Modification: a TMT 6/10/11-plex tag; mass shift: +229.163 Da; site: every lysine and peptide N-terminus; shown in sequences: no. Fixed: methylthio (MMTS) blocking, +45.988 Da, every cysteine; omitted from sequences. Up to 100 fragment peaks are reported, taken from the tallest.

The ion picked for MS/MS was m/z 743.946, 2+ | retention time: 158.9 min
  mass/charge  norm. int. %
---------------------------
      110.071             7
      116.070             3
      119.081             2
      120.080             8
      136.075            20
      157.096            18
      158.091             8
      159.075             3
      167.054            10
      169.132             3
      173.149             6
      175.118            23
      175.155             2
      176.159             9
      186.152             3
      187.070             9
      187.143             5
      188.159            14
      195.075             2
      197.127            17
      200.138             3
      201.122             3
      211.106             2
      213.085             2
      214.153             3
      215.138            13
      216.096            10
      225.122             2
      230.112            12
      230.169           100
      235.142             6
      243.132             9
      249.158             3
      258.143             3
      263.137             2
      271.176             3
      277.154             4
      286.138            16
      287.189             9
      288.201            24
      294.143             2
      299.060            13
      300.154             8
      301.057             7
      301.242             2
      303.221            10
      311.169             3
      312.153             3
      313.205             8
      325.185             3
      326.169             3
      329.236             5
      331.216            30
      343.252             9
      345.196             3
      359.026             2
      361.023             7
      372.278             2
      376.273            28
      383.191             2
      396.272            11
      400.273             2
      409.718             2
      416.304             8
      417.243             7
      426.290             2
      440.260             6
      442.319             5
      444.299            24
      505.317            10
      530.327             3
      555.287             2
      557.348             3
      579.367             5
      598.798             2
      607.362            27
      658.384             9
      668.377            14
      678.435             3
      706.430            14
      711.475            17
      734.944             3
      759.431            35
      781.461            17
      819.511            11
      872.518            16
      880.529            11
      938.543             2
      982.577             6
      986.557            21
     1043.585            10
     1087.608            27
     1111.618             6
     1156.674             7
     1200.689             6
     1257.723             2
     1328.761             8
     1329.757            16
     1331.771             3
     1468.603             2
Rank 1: TLYVIYEK
Conf.: high
Calculated mass: 1485.8849 Da
Bonds covered: 7 of 7
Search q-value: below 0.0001
Protein match: Immunity-related GTPase family M protein (Irgm, Q6AYC2)
Protein's organism: Rattus norvegicus
Precursor neutral mass: 1485.877 Da
Order taken from the database: none
Identified fragments:
376.27 → y1 +K
505.32 → y2 +E
668.38 → y3 +Y
781.46 → y4 +I
880.53 → y5 +V
1043.59 → y6 +Y
1156.67 → y7 +L
331.22 → b1 +T
444.30 → b2 +L
607.36 → b3 +Y
706.43 → b4 +V
819.51 → b5 +I
982.58 → b6 +Y
1111.62 → b7 +E
426.29 → b2-H2O
303.22 → a1
416.30 → a2
579.37 → a3
678.44 → a4
734.94 → p-H2O^2
136.08 → imm(Y)
230.17 → cleaved tag

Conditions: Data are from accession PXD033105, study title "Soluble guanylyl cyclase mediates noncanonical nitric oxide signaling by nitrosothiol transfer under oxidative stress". Species listed for the study: Mus musculus and Rattus norvegicus. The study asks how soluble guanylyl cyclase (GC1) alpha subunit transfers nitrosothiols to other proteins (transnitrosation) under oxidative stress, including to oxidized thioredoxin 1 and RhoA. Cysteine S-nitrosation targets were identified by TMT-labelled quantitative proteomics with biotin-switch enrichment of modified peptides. The digesting enzyme was trypsin. Spectra were acquired on Q Exactive HF.